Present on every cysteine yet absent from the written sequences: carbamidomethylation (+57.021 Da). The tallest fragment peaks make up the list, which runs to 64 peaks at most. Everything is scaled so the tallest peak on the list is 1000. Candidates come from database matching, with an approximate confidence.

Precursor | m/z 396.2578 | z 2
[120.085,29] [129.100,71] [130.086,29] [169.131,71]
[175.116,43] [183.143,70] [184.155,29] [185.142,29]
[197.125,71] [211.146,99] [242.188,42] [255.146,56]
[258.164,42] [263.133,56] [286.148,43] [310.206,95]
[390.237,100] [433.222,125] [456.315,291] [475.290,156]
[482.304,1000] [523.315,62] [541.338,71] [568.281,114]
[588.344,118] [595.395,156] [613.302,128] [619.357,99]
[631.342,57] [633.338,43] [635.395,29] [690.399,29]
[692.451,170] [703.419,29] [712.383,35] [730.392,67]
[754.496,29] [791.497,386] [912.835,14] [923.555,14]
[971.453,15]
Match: VPIPIPR 0.95
Formula: C38H66N10O8 | Calculated monoisotopic mass: 790.5065 Da | Mass error: -6.9 ppm | Share of listed intensity explained: 39% | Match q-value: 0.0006 | Order taken from the database: P4-P6
Annotation:
[120.085,29](n/a) [129.100,71](n/a) [130.086,29](n/a) [169.131,71](a2)
[175.116,43](y1) [183.143,70](n/a) [184.155,29](n/a) [185.142,29](n/a)
[197.125,71](b2) [211.146,99](n/a) [242.188,42](n/a) [255.146,56](y2-NH3)
[258.164,42](n/a) [263.133,56](n/a) [286.148,43](n/a) [310.206,95](b3)
[390.237,100](n/a) [433.222,125](n/a) [456.315,291](n/a) [475.290,156](n/a)
[482.304,1000](y4) [523.315,62](n/a) [541.338,71](n/a) [568.281,114](n/a)
[588.344,118](n/a) [595.395,156](y5) [613.302,128](n/a) [619.357,99](n/a)
[631.342,57](n/a) [633.338,43](n/a) [635.395,29](n/a) [690.399,29](n/a)
[692.451,170](y6) [703.419,29](n/a) [712.383,35](n/a) [730.392,67](n/a)
[754.496,29](n/a) [791.497,386](n/a) [912.835,14](n/a) [923.555,14](n/a)
[971.453,15](n/a)

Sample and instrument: The proteins underwent trypsin digestion.